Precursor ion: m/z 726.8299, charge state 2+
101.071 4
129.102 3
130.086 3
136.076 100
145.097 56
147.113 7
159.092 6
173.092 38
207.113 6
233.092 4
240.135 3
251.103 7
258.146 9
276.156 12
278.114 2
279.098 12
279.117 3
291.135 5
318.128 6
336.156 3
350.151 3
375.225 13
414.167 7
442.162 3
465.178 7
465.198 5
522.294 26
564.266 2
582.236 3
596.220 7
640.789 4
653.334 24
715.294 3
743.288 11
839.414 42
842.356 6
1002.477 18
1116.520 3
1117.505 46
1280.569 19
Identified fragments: 147.113 y1 +K | 276.156 y2 +E | 375.225 y3 +V | 522.294 y4 +F | 653.334 y5 +M | 839.414 y6 +W | 1002.477 y7 +Y | 1117.505 y8 +N[Deamidated] | 1280.569 y9 +Y | 640.789 y9++ | 173.092 b2 +TA | 336.156 b3 +Y | 129.102 y1-H2O | 130.086 y1-NH3 | 258.146 y2-H2O | 145.097 a2 | 251.103 internal-YN[Deamidated]-CO | 279.098 internal-YN[Deamidated] | 279.117 internal-MF | 318.128 internal-WM | 350.151 internal-YW | 442.162 internal-YN[Deamidated]Y | 465.178 internal-N[Deamidated]YW | 465.198 internal-WMF | 564.266 internal-WMFV | 596.220 internal-N[Deamidated]YWM | 136.076 imm(Y) | 159.092 imm(W)
Ranking: {"TAYN[Deamidated]YWMFVEK": "99%"}
Mods: deamidation on N4
Monoisotopic mass: 1451.6431 Da
Precursor error: +1.5 ppm
Cleavages seen: 9 of 10
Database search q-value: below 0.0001
Order taken from the database: T1-A2

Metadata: The biological source of the sample is Prevotella intermedia ATCC 25611 = DSM 20706. Experimental condition: strain: ATCC 25611. The protein sample was treated with trypsin for digestion. Note that the instrument was Orbitrap Fusion Lumos.